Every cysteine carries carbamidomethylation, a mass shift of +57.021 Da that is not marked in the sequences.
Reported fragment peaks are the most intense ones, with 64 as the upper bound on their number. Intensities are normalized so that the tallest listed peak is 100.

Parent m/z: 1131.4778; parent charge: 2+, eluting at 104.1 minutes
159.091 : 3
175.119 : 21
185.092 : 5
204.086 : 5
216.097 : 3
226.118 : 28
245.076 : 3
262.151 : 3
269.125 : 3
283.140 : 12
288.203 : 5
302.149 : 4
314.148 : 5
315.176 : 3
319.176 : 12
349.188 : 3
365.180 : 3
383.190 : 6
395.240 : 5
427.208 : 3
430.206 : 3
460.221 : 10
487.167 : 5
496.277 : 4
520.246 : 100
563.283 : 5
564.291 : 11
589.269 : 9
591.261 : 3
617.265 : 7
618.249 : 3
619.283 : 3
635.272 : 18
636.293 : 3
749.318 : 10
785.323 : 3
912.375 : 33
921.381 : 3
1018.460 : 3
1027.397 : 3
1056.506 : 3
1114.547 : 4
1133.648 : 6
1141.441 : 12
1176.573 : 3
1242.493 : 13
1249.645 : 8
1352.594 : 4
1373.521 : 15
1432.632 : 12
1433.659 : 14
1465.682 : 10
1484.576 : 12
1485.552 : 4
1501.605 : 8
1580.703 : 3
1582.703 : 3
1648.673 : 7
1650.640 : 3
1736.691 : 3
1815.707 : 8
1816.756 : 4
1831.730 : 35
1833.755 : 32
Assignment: FGPQPSFQMTNDYNN[Deamidated]GSNSR
ID confidence: very strong, 98%
Could also be: none close
Monoisotopic mass: 2260.9444 Da | Protein's organism: Schistosoma mansoni | Order not fixed by the main ion series: F1-P3, P5-S6, G16-N18
Explained peaks:
159.091 : 3 = n/a
175.119 : 21 = y1
185.092 : 5 = internal PS
204.086 : 5 = n/a
216.097 : 3 = internal TN
226.118 : 28 = internal PQ
245.076 : 3 = n/a
262.151 : 3 = y2
269.125 : 3 = n/a
283.140 : 12 = internal GPQ
288.203 : 5 = n/a
302.149 : 4 = b3
314.148 : 5 = n/a
315.176 : 3 = n/a
319.176 : 12 = n/a
349.188 : 3 = n/a
365.180 : 3 = n/a
383.190 : 6 = n/a
395.240 : 5 = n/a
427.208 : 3 = n/a
430.206 : 3 = b4
460.221 : 10 = internal QPSF
487.167 : 5 = n/a
496.277 : 4 = n/a
520.246 : 100 = y5
563.283 : 5 = n/a
564.291 : 11 = n/a
589.269 : 9 = n/a
591.261 : 3 = internal PSFQM
617.265 : 7 = y6-H2O
618.249 : 3 = y6-NH3
619.283 : 3 = n/a
635.272 : 18 = y6
636.293 : 3 = n/a
749.318 : 10 = y7
785.323 : 3 = n/a
912.375 : 33 = y8
921.381 : 3 = n/a
1018.460 : 3 = n/a
1027.397 : 3 = y9
1056.506 : 3 = n/a
1114.547 : 4 = n/a
1133.648 : 6 = n/a
1141.441 : 12 = y10
1176.573 : 3 = n/a
1242.493 : 13 = y11
1249.645 : 8 = n/a
1352.594 : 4 = n/a
1373.521 : 15 = y12
1432.632 : 12 = n/a
1433.659 : 14 = n/a
1465.682 : 10 = n/a
1484.576 : 12 = y13-NH3
1485.552 : 4 = n/a
1501.605 : 8 = y13
1580.703 : 3 = n/a
1582.703 : 3 = n/a
1648.673 : 7 = y14
1650.640 : 3 = n/a
1736.691 : 3 = n/a
1815.707 : 8 = y16-NH3
1816.756 : 4 = n/a
1831.730 : 35 = n/a
1833.755 : 32 = n/a

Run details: Sample from Schistosoma mansoni. Sample details: material: male head; time: adult, 45 days after mouse infection; sex: male. The protease used was trypsin.